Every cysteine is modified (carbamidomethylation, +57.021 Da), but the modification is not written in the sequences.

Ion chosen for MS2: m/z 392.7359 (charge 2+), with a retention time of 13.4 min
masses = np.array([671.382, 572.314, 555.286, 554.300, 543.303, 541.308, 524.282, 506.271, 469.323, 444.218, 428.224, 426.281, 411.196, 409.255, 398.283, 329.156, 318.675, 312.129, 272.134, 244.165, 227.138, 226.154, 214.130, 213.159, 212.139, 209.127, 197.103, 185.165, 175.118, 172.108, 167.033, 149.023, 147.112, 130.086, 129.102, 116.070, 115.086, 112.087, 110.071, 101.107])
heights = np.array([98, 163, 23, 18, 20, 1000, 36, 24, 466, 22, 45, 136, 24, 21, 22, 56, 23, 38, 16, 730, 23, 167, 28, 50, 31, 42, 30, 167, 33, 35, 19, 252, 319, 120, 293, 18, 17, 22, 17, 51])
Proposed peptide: LVGRDPK
Est. probability: 99%
Other possibilities: nothing close
Chemical formula: C34H61N11O10; Precursor error: -3.9 ppm; Bonds covered: 5 of 6; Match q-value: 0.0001; Observed mass: 783.457 Da; Order taken from the database: G3-R4
Labelled peaks: y1 (147.112), y2 (244.165), y5 (572.314), y6 (671.382), b2 (213.159), b4 (426.281), b5 (541.308), y1-H2O (129.102), y1-NH3 (130.086), y2-H2O (226.154), y2-NH3 (227.138), y5-H2O (554.300), y5-NH3 (555.286), b4-NH3 (409.255), b5-NH3 (524.282), a2 (185.165), a4 (398.283), internal-GR (214.130), internal-RD (272.134), internal-GRD (329.156), internal-VGRD (428.224), imm(K) (101.107), imm(R-NH3) (112.087)

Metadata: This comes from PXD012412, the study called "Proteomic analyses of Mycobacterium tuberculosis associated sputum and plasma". The study covers Mycobacterium tuberculosis and Homo sapiens. Sample conditions: extract: FASP tryptic digest. Proteolysis: trypsin. Precursors were fragmented using HCD; instrument: Q Exactive.